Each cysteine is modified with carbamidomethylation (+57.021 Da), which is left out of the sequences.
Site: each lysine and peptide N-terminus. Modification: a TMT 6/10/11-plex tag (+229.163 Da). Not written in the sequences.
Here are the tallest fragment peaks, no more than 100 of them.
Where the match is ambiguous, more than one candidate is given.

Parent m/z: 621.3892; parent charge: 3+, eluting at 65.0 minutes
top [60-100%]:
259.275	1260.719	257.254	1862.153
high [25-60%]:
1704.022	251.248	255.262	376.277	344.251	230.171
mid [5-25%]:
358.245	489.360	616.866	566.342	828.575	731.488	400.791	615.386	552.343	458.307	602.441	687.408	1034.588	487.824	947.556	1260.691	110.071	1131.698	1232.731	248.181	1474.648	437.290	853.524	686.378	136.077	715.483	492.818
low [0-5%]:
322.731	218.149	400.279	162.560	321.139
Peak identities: 376.277 y1+ +K | 489.360 y2+ +I | 602.441 y3+ +I | 731.488 y4+ +E | 947.556 y6+ +SE | 1034.588 y7+ +S | 322.731 b2++ +KG | 715.483 b3+ +A | 358.245 b3++ | 828.575 b4+ +I | 458.307 b5++ +S | 1131.698 b7+ +SE | 566.342 b7++ | 1260.719 b8+ +E | 687.408 b9++ +I | 492.818 b6-H2O++ | 1232.731 a8+ | 615.386 precursor-H2O+++ | 1862.153 precursor+ | 230.171 cleaved tag
Best hit: KGAISSEEIIK
Conf.: 99%
Mods: only the fixed ones; Monoisotopic mass: 1861.1493 Da; Explained intensity: 47%; Bonds covered: 8 of 10; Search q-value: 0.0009; Protein match: Mediator of RNA polymerase II transcription subunit 4 (Med4, Q9CQA5); Organism: Mus musculus; Order not shown by the fragments: K1-G2, S6-E7

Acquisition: Organism of origin: Mus musculus. Sample conditions: material: small intestinal organoids. The proteins were cleaved with trypsin. Instrument | Orbitrap Exploris 480.